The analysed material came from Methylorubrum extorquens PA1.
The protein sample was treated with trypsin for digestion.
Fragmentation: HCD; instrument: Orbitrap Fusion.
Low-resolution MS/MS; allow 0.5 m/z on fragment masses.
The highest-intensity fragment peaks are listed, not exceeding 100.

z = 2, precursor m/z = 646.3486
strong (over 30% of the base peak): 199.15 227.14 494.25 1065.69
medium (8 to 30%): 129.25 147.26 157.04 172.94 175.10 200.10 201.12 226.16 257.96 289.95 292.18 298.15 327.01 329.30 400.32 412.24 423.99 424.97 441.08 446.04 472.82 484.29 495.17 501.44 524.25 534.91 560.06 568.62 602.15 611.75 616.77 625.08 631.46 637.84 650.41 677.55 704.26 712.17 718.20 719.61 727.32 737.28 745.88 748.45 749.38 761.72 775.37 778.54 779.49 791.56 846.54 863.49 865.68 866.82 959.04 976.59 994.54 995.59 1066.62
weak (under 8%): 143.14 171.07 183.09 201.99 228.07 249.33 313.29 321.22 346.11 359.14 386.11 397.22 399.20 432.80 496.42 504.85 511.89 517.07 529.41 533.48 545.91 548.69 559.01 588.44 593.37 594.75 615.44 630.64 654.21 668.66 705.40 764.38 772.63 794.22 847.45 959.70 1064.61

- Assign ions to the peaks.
  - y_1, 147.26
- y_3, 397.22
- y_4, 494.25
- y_5, 593.37
- y_6, 650.41
- y_7, 737.28
- y_9, 994.54
- y_10, 1065.69
- y_10++, 533.48
- b_2, 227.14
- b_3, 298.15
- y_2-H2O, 292.18
- a_2, 199.15
- a_4, 399.20
- y_4 isotope, 495.17
- y_10 isotope, 1066.62

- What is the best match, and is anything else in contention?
  * IIAEQSGVPSYK - 99%

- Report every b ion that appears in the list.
  b2 and b3.

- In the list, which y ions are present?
  y1, y3, y4, y5, y6, y7, y9 and y10.

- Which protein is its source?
  Replicative DNA helicase (dnaB, A0A1S1NYT4), residues 278 to 289.

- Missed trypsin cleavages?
  No, none.